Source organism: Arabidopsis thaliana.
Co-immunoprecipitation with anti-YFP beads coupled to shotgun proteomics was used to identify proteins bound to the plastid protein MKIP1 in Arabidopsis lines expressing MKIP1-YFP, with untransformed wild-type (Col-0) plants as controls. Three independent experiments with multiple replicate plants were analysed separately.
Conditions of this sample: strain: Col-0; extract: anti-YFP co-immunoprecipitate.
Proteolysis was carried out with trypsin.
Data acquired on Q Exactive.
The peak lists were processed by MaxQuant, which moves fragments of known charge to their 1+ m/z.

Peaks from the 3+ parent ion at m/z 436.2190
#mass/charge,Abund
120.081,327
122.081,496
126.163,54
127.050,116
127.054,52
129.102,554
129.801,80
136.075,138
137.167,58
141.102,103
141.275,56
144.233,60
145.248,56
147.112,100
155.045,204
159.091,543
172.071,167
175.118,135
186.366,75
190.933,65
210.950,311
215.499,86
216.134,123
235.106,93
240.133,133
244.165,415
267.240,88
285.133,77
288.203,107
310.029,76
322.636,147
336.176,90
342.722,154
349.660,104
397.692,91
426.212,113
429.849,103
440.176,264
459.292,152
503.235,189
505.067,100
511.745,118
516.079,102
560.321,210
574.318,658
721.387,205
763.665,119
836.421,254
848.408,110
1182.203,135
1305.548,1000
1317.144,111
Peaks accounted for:
y1 +K	147.112
y2 +P	244.165
y4 +SK	459.292
y5 +D	574.318
y6 +F	721.387
y7 +D	836.421
y8++ +W	511.745
b2 +GN	172.071
y1-H2O	129.102
y8-NH3++	503.235
b2-NH3	155.045
immonium F	120.081
immonium W	159.091
What it could be:
- GNIWDFDSKPK | 99%
Modified residues: none | Theoretical neutral mass: 1305.6354 Da | Bonds covered: 8 of 10 | Residues whose order the peaks leave open: G1-N2, S8-K9